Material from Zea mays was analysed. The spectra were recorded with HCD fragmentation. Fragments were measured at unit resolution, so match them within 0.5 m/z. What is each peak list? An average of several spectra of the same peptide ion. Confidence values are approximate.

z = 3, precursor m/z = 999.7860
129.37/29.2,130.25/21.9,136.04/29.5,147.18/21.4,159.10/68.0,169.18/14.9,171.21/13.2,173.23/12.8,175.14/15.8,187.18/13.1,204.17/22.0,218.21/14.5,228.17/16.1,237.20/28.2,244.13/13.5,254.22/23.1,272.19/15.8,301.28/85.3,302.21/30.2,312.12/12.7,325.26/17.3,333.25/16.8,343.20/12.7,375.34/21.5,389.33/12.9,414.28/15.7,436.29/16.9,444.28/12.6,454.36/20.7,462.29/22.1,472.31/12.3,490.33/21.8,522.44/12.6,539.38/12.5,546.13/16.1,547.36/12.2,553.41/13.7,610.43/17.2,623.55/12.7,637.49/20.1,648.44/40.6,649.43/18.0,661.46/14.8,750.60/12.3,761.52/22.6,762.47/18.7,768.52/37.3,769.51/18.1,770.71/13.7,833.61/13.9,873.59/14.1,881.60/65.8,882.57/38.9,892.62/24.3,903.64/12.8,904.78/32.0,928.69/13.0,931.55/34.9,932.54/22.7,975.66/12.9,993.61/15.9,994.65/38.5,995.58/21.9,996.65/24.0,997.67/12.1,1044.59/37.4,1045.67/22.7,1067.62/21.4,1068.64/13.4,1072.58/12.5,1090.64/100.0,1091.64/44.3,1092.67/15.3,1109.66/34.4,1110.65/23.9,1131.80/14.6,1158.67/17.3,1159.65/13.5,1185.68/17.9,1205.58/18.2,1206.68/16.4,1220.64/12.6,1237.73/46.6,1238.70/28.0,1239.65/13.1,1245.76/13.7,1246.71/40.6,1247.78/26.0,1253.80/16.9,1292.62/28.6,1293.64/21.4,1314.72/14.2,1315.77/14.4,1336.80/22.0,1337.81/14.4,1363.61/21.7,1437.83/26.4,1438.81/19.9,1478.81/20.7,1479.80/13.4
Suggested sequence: VHGPVFMYLN[+0.9840]SSWDASDPTMLWEDAK (99%)
Mods: deamidation on N10; Formula: C136H193N31O42S2
Annotation: 136.04 imm. Y, 147.18 y1, 159.10 imm. W, 218.21 y2, 237.20 b2, 333.25 y3, 444.28 y4-H2O, 462.29 y4, 490.33 b5, 637.49 b6, 648.44 y5, 649.43 y5 iso1, 761.52 y6, 768.52 b7, 769.51 b7 iso1, 892.62 y7, 931.55 b8, 932.54 b8 iso1, 993.61 y8, 1044.59 b9, 1045.67 b9 iso1, 1072.58 y9-H2O, 1090.64 y9, 1091.64 y9 iso1, 1205.58 y10, 1206.68 y10 iso1, 1246.71 b11, 1247.78 b11 iso1, 1292.62 y11, 1293.64 y11 iso1, 1363.61 y12, 1478.81 y13, 1479.80 y13 iso1